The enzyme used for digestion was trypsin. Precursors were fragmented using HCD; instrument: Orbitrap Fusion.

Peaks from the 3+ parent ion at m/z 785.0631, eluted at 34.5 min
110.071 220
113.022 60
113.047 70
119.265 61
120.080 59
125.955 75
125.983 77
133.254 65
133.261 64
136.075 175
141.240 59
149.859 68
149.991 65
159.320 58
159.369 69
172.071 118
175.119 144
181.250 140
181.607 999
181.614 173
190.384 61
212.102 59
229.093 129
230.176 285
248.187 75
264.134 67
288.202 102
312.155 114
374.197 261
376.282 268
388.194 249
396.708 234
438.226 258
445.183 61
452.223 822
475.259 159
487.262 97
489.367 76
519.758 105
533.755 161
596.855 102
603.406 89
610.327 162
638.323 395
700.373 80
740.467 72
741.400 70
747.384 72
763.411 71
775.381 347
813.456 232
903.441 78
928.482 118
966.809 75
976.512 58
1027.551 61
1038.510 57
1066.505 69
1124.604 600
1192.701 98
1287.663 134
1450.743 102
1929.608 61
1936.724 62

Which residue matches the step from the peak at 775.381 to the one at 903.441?
The distance between the peaks is 128.060, which fits the residue mass of glutamine (Q), 128.059.

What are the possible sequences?
[+229.1629]-MNYHQYYPVDIVNGPGTR (0.99)

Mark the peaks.
175.12 → y1
487.26 → y5
700.37 → y7
813.46 → y8
928.48 → y9
1027.55 → y10
1124.60 → y11
1287.66 → y12
1450.74 → y13
475.26 → b2
638.32 → b3
775.38 → b4
388.19 → b4++
903.44 → b5
452.22 → b5++
1066.51 → b6
533.76 → b6++
610.33 → a3
747.38 → a4
1038.51 → a6
172.07 → int. NG
212.10 → int. GPG
312.16 → int. PVD
110.07 → immonium H
136.08 → immonium Y

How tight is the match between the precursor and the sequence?
Referenced to the computed m/z of 785.0581, the error is +6.4 ppm.

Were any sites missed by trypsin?
No.

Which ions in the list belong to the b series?
b2, b3, b4, b5 and b6.

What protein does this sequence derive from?
Anaerobic ribonucleoside-triphosphate reductase-activating protein (nrdG, P0A9N9), residues 1 to 18.